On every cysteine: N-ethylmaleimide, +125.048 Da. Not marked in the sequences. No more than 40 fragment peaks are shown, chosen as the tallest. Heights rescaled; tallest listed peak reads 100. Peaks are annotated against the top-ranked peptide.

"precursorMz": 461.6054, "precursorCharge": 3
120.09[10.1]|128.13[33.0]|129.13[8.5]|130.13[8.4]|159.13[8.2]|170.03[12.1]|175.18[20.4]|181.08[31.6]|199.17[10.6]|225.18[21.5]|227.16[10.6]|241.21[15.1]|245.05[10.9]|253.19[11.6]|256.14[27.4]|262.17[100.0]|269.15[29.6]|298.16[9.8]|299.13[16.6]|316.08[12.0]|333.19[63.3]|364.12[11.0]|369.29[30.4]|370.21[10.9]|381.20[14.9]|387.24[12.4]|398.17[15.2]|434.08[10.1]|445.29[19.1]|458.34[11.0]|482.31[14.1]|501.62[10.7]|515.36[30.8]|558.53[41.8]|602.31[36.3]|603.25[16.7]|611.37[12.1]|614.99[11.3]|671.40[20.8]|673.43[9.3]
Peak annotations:
  175.18 y1 +R
  387.24 y3 +VL
  458.34 y4 +A
  515.36 y5 +G
  602.31 y6 +S
  673.43 y7 +A
  256.14 b2 +[Acetyl]-VN
  482.31 b4 +IL
  611.37 b5 +E
  369.29 b3 or y3-18
  603.25 y6 13C
Possible sequences:
1) [Acetyl]-VNILEVASGAVLR: 90%
Formula: C61H107N17O19
Calculated monoisotopic mass: 1381.7929 Da
Error: +1.1 ppm
Share of listed intensity explained: 27%
Backbone bonds with an ion: 9 of 12
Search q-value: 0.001
Species: Homo sapiens

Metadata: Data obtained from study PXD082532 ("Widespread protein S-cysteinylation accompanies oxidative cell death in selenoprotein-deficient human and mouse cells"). Species in the dataset: Homo sapiens and Mus musculus. Sample details: extract: in-gel tryptic digest. The proteins were cleaved with trypsin. Mass spectrometer Orbitrap Fusion Lumos, fragmentation HCD. MS2 resolution: low (0.5 m/z tolerance).